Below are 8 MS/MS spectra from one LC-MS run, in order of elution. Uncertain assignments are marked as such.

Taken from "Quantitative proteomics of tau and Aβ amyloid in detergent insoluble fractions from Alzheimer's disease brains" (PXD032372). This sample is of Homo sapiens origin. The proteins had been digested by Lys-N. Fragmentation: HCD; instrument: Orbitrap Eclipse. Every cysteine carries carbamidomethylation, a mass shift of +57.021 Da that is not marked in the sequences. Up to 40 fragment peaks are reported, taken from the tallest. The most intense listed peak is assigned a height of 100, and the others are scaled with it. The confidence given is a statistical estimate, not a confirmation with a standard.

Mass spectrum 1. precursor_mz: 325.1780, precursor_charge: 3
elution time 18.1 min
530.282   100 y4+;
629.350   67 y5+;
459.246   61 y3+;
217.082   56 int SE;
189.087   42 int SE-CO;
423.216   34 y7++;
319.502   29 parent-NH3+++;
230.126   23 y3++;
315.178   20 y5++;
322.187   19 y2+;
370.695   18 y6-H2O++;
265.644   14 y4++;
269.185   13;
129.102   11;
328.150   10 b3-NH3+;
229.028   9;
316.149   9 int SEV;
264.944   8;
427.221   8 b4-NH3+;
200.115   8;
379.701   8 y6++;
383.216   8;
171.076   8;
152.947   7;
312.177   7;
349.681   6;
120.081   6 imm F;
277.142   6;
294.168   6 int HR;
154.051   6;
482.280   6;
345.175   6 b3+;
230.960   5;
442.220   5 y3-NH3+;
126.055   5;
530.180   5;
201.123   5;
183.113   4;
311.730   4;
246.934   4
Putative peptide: KSEVAHRF
P(correct): 99%
Close rivals: nothing close
Formula: C43H68N14O12
Calculated mass: 972.5141 Da
Residues the ladder does not order: R7-F8

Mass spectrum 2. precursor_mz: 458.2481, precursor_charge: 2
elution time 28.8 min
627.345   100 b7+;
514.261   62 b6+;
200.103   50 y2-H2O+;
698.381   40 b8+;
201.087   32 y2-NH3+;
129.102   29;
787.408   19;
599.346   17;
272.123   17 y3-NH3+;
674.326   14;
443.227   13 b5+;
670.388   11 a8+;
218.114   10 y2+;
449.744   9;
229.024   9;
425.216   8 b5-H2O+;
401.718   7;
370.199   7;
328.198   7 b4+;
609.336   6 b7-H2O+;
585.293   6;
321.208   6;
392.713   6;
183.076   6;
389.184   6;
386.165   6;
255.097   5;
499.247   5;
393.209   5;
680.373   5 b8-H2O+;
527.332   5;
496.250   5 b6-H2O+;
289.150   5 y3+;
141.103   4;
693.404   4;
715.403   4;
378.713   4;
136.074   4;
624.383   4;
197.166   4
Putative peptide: KGAADAIAQA
P(correct): 99%
Close rivals: nothing close
Formula: C38H66N12O14
Calculated mass: 914.4821 Da
Residues the ladder does not order: K1-A4, Q9-A10

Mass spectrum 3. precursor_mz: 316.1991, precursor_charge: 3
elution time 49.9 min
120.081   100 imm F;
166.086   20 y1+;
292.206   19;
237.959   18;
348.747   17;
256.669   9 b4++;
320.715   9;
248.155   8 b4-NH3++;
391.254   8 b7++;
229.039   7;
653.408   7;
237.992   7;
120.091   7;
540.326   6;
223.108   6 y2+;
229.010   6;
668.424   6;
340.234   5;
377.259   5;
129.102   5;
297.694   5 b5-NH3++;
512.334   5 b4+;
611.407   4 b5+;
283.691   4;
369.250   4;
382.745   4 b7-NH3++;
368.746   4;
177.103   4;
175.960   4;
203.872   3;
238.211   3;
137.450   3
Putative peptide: KLNRVLGF
P(correct): 99%
Close rivals: nothing close
Formula: C44H75N13O10
Calculated mass: 945.5760 Da
Residues the ladder does not order: K1-R4

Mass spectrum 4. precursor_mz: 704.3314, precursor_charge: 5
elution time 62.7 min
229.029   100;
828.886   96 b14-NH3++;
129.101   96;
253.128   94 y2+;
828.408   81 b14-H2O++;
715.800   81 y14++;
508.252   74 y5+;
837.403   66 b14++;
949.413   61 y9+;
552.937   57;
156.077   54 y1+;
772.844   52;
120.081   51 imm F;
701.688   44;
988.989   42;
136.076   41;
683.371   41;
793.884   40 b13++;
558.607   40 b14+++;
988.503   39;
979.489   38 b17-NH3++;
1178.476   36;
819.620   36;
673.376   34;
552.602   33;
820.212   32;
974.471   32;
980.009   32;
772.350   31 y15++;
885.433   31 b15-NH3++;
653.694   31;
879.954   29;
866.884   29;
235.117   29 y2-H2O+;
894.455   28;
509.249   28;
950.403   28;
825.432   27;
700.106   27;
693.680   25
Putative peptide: KFRTPSELHNDNFSLSTIAEGSHPNDDPSAPH
P(correct): 90%
Close rivals: nothing close
Formula: C151H225N45O53
Calculated mass: 3516.6294 Da
Residues the ladder does not order: K1-F13, L15-T17, A19-H23, P24-D27, P28-A30

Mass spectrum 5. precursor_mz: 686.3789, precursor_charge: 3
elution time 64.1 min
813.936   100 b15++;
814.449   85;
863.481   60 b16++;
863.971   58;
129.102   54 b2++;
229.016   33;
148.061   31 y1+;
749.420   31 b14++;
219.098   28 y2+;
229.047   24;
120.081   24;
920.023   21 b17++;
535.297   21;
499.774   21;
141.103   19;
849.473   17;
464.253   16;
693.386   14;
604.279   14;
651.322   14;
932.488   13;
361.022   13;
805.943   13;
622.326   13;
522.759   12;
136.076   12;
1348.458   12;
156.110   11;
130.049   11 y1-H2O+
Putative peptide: KKLELSDNRVSGGLEVLAE
P(correct): 90%
Close rivals: nothing close
Formula: C88H153N25O31
Calculated mass: 2056.1164 Da
Residues the ladder does not order: L3-L14

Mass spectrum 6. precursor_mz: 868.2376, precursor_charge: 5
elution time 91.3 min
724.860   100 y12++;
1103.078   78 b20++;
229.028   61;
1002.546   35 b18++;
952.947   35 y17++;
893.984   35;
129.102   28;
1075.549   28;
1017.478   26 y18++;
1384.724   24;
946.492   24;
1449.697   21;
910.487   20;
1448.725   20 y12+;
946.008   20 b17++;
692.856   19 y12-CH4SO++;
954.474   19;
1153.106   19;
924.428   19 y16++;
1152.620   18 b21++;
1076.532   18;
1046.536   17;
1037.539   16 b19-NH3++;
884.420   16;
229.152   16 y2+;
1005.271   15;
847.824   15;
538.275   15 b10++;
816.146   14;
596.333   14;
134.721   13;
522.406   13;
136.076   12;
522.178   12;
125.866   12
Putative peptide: KESISVSSEQLAQFRSLLSNVEGDNAVPM[Oxidation]QHNNRPTQPL
P(correct): 60%
Close rivals: something unlisted 40%

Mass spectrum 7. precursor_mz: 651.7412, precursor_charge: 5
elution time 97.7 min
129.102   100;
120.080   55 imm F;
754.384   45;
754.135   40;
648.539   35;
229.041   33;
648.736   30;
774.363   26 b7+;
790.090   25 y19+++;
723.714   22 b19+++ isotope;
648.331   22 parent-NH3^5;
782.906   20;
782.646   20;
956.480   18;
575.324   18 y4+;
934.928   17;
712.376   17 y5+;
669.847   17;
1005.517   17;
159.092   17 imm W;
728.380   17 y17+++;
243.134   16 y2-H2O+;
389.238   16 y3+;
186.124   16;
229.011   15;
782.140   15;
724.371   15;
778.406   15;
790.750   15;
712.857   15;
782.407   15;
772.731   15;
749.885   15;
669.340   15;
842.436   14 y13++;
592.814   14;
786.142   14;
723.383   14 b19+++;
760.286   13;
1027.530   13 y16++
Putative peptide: KLSDDNTIGKEEIQQRLAQFVEHWKEL
P(correct): 90%
Close rivals: nothing close
Formula: C144H228N40O46
Calculated mass: 3253.6731 Da
Residues the ladder does not order: K1-T7, G9-K10, E12-Q14, Q15-Q19, F20-E22, K25-L27

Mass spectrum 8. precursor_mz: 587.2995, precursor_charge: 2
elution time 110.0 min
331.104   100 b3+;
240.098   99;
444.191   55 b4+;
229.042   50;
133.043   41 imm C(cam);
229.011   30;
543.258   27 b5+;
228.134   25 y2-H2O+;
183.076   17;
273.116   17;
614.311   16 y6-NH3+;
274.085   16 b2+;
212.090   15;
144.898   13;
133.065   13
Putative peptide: [Acetyl]-ACGLVASNLNL
P(correct): 90%
Close rivals: nothing close
Formula: C49H84N14O17S
Calculated mass: 1172.5860 Da
Residues the ladder does not order: A1-C2, A6-L11